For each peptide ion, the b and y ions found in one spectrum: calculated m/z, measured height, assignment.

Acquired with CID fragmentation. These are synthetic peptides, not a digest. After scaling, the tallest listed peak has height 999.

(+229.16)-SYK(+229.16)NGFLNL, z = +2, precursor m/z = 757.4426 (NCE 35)
317.20 10 b1
476.29 40 b4 2+
480.27 10 b2
504.80 50 b5 2+
578.33 230 b6 2+
634.87 240 b7 2+
677.36 50 y6
691.90 999 b8 2+
837.52 20 b3
951.57 10 b4
1008.59 10 b5
1034.62 20 y7
1155.66 30 b6
1197.68 20 y8
1268.74 20 b7

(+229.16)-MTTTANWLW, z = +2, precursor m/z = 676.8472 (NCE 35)
205.10 133 y1
318.18 400 y2
462.26 67 b2
504.26 466 y3
563.31 200 b3
618.30 133 y4
664.35 67 b4
735.39 266 b5
790.39 67 y6
849.43 533 b6
1035.51 999 b7
1148.60 533 b8

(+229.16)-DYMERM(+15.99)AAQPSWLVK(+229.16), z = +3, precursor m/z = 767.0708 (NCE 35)
345.20 599 b1
376.28 799 y1
475.34 599 y2
479.80 400 y6 2+
588.43 400 y3
639.30 599 b3
671.31 599 b9 2+
688.38 400 y10 2+
774.51 200 y4
856.39 200 b12 2+
912.93 599 b13 2+
958.59 799 y6
962.47 400 b14 2+
978.01 599 y14 2+
1071.48 999 b6
1375.76 200 y10

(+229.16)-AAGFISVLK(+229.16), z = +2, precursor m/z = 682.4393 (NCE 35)
301.21 330 b1
372.24 290 b2
376.28 709 y1
429.27 320 b3
489.36 609 y2
576.33 999 b4
588.43 330 y3
675.46 849 y4
689.42 250 b5
776.45 410 b6
788.54 589 y5
875.52 390 b7
935.61 190 y6
988.60 430 b8
992.63 519 y7
1063.67 529 y8